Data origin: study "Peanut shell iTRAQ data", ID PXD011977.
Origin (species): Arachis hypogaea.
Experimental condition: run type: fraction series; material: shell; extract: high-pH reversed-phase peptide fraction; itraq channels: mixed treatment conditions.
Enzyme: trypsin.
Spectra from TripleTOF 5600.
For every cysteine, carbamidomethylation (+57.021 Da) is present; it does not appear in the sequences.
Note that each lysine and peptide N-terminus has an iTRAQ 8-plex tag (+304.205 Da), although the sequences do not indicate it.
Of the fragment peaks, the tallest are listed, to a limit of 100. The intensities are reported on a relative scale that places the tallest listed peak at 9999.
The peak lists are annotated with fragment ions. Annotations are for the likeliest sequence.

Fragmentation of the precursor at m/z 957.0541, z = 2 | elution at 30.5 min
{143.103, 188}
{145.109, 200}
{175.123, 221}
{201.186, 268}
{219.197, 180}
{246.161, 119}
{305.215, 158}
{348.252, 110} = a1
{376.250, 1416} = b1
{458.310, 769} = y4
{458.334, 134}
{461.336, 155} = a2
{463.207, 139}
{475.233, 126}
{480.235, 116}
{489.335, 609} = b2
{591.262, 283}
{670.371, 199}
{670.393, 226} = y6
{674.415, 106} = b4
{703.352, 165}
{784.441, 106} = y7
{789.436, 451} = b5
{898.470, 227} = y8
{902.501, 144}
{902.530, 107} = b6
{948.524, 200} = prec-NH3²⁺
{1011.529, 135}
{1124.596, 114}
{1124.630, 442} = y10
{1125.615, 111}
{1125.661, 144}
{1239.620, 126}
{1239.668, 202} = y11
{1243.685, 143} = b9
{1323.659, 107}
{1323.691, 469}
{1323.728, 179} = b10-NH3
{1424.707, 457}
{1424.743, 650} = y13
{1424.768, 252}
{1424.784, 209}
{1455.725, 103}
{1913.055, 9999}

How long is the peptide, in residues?
15 residues in total.

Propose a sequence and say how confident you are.
AIGQDLLNNPDLVAR
Certainty: 0.99
Next best: none in contention

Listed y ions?
y4, y6, y7, y8, y10, y11 and y13.